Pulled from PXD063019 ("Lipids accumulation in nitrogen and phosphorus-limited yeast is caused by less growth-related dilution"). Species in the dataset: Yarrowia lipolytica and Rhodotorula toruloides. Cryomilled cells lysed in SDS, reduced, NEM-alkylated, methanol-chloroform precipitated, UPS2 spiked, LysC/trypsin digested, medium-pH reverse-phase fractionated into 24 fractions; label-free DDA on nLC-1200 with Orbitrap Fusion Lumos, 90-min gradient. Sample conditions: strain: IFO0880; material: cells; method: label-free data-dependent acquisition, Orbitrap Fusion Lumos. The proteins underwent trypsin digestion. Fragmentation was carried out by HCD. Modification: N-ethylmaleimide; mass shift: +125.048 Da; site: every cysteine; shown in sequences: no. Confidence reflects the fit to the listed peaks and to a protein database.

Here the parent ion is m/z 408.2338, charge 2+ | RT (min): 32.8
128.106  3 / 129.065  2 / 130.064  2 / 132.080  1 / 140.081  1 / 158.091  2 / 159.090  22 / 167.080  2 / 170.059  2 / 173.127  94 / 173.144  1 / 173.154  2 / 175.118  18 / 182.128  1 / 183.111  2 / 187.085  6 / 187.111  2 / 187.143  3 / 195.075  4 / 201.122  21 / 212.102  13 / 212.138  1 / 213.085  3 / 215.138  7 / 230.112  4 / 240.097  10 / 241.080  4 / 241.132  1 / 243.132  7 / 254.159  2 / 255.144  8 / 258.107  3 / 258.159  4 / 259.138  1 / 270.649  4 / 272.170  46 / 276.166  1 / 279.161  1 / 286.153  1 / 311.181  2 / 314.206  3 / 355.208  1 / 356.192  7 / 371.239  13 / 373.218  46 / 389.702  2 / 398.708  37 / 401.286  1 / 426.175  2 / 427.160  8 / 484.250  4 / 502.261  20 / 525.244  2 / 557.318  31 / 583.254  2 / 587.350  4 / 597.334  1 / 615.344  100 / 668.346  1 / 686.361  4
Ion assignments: 175.118: y1+ +R | 276.166: y2+ +T | 373.218: y3+ +P | 502.261: y4+ +E | 615.344: y5+ +L | 201.122: b2+ +SI | 314.206: b3+ +L | 158.091: y1-NH3+ | 259.138: y2-NH3+ | 355.208: y3-H2O+ | 356.192: y3-NH3+ | 484.250: y4-H2O+ | 597.334: y5-H2O+ | 183.111: b2-H2O+ | 173.127: a2+ | 215.138: internal LE-CO | 243.132: internal LE
Ranking: {"SILEPTR": "high"}
Mods: none | Elemental formula: C35H62N10O12 | Bonds covered: 5 of 6 | Neutral mass: 814.453 Da